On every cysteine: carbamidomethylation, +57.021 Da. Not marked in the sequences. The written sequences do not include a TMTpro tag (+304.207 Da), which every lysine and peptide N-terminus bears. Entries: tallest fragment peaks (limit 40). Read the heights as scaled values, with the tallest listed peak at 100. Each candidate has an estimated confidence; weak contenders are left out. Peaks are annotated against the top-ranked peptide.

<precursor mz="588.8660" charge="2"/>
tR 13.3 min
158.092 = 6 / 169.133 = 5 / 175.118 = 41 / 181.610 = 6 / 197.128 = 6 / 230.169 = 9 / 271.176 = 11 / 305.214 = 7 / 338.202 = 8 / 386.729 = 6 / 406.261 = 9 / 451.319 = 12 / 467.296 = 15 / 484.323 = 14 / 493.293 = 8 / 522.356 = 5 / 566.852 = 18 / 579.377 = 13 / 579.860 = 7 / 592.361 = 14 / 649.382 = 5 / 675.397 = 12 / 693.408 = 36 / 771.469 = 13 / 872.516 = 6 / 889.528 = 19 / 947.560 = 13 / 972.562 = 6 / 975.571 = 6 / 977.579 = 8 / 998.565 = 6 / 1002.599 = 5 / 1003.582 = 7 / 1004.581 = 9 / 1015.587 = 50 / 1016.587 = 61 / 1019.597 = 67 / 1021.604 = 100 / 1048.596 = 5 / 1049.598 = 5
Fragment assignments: 175.12 [y1 +R]; 484.32 [y4 +PVL]; 771.47 [y7 +SVT]; 406.26 [b1 +T]; 493.29 [b2 +S]; 592.36 [b3 +V]; 693.41 [b4 +T]; 889.53 [b6 +PV]; 158.09 [y1-17]; 271.18 [y2-17]; 467.30 [y4-17]; 675.40 [b4-18]; 579.86 [prec-18^2]; 305.21 [cleaved tag]
Best match: TSVTPVLR (very strong)
Modified residues: only the fixed ones; Calculated mass: 1175.7199 Da; Matched intensity: 32%; Bonds covered: 6 of 7; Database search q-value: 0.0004; Protein: Polypyrimidine tract-binding protein 1 (PTBP1, P26599); Protein positions: 115-122; Peptide ends: one end was not made by the enzyme; Order not fixed by the main ion series: P5-V6

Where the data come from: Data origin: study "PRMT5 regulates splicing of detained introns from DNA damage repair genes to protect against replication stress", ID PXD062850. organism=Homo sapiens. Experimental condition: material: Merkel cell carcinoma cells. Protease: trypsin. Fragmentation by HCD; spectra measured on Orbitrap Eclipse.